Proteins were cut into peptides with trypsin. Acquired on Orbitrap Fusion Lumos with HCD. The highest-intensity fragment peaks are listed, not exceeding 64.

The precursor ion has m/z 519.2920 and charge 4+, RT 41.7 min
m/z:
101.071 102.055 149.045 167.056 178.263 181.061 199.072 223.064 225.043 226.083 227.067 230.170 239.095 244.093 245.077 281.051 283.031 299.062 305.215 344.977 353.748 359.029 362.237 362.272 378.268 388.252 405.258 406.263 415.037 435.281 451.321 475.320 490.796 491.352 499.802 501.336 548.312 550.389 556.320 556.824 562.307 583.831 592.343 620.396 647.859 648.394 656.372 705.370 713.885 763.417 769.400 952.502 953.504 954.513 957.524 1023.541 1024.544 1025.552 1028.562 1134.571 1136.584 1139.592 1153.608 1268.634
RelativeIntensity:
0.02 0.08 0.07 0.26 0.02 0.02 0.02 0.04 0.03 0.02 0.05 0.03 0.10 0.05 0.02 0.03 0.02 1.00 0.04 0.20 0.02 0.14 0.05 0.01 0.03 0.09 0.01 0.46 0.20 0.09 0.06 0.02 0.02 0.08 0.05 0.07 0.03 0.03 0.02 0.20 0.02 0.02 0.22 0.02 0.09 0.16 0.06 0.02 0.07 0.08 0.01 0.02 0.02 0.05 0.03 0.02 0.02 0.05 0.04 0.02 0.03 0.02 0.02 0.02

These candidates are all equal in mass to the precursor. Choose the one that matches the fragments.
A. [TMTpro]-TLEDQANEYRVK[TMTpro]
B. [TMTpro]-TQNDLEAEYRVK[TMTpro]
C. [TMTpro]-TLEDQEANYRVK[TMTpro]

Candidate A. Matched b and y ion counts: 12 for A, 8 for B and 10 for C.

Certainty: 0.99
Peak annotations: imm Q = 101.07, imm E = 102.06, cleaved tag = 305.22, y(3)^2+ = 353.75, a(1) = 378.27, b(1) = 406.26, y(4)^2+ = 435.28, y(1) = 451.32, y(5)-H2O^2+ = 490.80, a(2) = 491.35, y(5)^2+ = 499.80, b(2)-H2O = 501.34, y(6)-NH3^2+ = 548.31, y(2) = 550.39, y(6)^2+ = 556.82, y(7)-NH3^2+ = 583.83, y(7)^2+ = 592.34, a(3) = 620.40, y(8)-NH3^2+ = 647.86, b(3) = 648.39, y(8)^2+ = 656.37, y(9)-NH3^2+ = 705.37, y(9)^2+ = 713.89, b(4) = 763.42, y(10)-H2O^2+ = 769.40